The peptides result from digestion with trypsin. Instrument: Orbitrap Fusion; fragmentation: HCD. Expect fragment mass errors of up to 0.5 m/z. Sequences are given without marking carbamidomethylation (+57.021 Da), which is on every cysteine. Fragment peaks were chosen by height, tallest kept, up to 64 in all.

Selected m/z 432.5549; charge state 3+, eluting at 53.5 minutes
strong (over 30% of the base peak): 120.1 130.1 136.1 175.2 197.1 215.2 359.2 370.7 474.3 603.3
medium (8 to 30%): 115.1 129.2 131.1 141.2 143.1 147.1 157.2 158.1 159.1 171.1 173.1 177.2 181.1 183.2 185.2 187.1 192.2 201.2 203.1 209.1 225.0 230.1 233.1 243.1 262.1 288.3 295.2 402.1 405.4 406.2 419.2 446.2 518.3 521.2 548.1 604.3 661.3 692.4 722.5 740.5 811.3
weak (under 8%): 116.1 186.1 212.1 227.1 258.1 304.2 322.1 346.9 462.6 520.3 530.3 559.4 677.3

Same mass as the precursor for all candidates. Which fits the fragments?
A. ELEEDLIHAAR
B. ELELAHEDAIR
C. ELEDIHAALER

Final answer: B, ELELAHEDAIR.

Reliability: almost certain, 99%
Peak identities: {"175.2": "y1", "288.3": "y2", "359.2": "y3", "474.3": "y4", "603.3": "y5", "740.5": "y6", "370.7": "y6^2+", "406.2": "y7^2+", "462.6": "y8^2+", "243.1": "b2", "215.2": "a2", "604.3": "y5 13C"}